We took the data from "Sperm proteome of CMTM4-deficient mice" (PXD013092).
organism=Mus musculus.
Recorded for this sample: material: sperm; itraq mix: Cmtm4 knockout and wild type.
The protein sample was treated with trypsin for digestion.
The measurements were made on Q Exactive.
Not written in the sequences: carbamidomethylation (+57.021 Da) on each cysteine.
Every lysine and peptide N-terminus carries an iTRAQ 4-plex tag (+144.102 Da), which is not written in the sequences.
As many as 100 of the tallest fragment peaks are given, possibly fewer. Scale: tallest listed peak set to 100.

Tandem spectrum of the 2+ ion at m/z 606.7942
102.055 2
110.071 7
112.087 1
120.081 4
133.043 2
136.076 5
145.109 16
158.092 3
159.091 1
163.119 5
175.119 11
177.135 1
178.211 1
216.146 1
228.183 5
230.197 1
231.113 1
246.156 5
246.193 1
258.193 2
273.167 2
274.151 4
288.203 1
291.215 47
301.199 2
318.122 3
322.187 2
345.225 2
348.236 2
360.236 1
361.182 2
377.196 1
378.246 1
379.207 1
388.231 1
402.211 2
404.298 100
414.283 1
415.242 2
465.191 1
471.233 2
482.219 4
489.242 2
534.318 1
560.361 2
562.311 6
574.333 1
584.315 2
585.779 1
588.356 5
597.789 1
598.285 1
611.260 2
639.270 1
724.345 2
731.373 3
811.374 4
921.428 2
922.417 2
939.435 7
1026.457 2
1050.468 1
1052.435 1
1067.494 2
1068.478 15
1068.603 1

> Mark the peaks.
intact tag	145.109
y1	175.119
y7	939.435
a1	246.156
b1	274.151
y6	811.374
y3	482.219
Imm-F	120.081
y1-NH3	158.092
b5	731.373
y2-NH3	318.122
y5	724.345
y4	611.260
Imm-C(cam)	133.043
b3	489.242
y7-NH3	922.417
b4-H2O	584.315
Imm-E	102.055
b2	402.211
y7-H2O	921.428
b3-H2O	471.233
precursor-NH3++	598.285
y3-NH3	465.191
Imm-R-NH3	112.087
precursor-H2O++	597.789

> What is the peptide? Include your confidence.
EQSLEFCR, high, 99%

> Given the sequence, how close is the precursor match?
Calculation gives m/z 606.7936, hence an error of +1.0 ppm.

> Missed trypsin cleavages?
Missed sites: 0.